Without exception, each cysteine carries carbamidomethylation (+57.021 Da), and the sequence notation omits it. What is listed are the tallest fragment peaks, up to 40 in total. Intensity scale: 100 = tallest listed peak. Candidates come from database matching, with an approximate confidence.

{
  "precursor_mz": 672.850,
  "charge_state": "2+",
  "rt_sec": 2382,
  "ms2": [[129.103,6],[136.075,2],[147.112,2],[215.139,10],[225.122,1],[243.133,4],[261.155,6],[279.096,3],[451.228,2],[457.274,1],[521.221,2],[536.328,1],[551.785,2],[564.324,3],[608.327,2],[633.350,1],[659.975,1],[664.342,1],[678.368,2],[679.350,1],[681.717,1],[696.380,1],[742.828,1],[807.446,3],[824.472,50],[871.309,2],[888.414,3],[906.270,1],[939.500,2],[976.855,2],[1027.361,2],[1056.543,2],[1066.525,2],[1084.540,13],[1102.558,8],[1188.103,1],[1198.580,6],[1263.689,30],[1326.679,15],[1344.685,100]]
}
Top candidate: EIYDPRNPVNK
Posterior probability: 99%
Modified residues: none
Monoisotopic mass: 1343.6834 Da
Bonds covered: 7 of 10
Taxon: Homo sapiens
Order taken from the database: P5-N7, P8-V9
Fragment matches:
- y_1, 147.112
- y_2, 261.155
- y_4, 457.274
- y_7, 824.472
- y_8, 939.500
- y_9, 1102.558
- y_9^2, 551.785
- y_10^2, 608.327
- b_2, 243.133
- b_4, 521.221
- b_7, 888.414
- b_9, 1084.540
- b_10, 1198.580
- y_1-18, 129.103
- y_7-17, 807.446
- b_2-18, 225.122
- b_9-18, 1066.525
- a_2, 215.139
- a_9, 1056.543
- precursor-17^2, 664.342
- precursor, 1344.685
- internal YD, 279.096
- internal PRNPV, 564.324
- internal PRNPVN, 678.368
- imm(Y), 136.075

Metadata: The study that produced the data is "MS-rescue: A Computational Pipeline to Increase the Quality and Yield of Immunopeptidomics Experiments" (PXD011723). In terms of species, the sample is from Homo sapiens. The peptides went into the measurement without being digested by a protease. Spectra were acquired on Orbitrap Fusion Lumos.